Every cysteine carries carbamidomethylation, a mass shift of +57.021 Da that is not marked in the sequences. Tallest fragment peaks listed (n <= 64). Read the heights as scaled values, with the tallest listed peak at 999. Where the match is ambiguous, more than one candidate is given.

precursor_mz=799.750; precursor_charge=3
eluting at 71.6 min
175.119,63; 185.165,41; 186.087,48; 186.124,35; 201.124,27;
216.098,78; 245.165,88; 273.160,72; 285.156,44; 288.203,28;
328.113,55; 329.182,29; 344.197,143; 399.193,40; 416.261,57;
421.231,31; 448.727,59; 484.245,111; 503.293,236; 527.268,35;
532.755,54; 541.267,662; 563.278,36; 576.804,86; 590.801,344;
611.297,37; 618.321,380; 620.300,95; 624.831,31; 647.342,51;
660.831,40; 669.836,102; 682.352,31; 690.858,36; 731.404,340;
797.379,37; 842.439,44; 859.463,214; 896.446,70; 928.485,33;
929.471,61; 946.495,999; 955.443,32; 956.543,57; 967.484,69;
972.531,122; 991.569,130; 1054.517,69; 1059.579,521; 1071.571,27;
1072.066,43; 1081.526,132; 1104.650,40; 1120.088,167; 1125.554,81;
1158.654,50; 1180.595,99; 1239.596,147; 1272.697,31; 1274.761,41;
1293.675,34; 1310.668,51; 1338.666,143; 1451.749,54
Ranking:
- SAPN(+0.98)DIREAVANVISQLDSGALR (95%)
Formula: C100H169N31O37
Matched intensity: 61%
Cleavages seen: 14 of 22
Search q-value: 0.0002
Source protein: 2,3,4,5-tetrahydropyridine-2,6-dicarboxylate N-succinyltransferase (dapD, Q0KA05)
Location: 23-45
Observed mass: 2396.228 Da
Peak identities:
* 175.119 = y1
* 288.203 = y2
* 416.261 = y4
* 503.293 = y5
* 618.321 = y6
* 731.404 = y7
* 859.463 = y8
* 946.495 = y9
* 1059.579 = y10
* 1158.654 = y11
* 1272.697 = y12
* 1120.088 = y21(2+)
* 955.443 = b9
* 1054.517 = b10
* 1125.554 = b11
* 563.278 = b11(2+)
* 1239.596 = b12
* 620.300 = b12(2+)
* 1338.666 = b13
* 669.836 = b13(2+)
* 1451.749 = b14
* 842.439 = y8-NH3
* 421.231 = y8-H2O(2+)
* 928.485 = y9-H2O
* 929.471 = y9-NH3
* 611.297 = b12-H2O(2+)
* 660.831 = b13-H2O(2+)
* 1310.668 = a13
* 186.087 = AN internal
* 201.124 = IS internal
* 216.098 = SQ internal
* 285.156 = VAN internal
* 328.113 = PN(+0.98)D internal
* 329.182 = ISQ internal

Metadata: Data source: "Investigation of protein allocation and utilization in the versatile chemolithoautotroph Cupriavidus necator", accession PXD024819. This sample is of Cupriavidus necator H16 origin. Experimental condition: strain: H16 (DSM 428); genome: GCA_000009285.2; material: whole cells; setting: chemostat steady state; medium: minimal medium, ammonium limitation (fructose carbon source); dilution rate: 0.25 per hour. Cleavage enzyme: trypsin. Tandem mass spectra were obtained on Q Exactive HF by means of HCD fragmentation.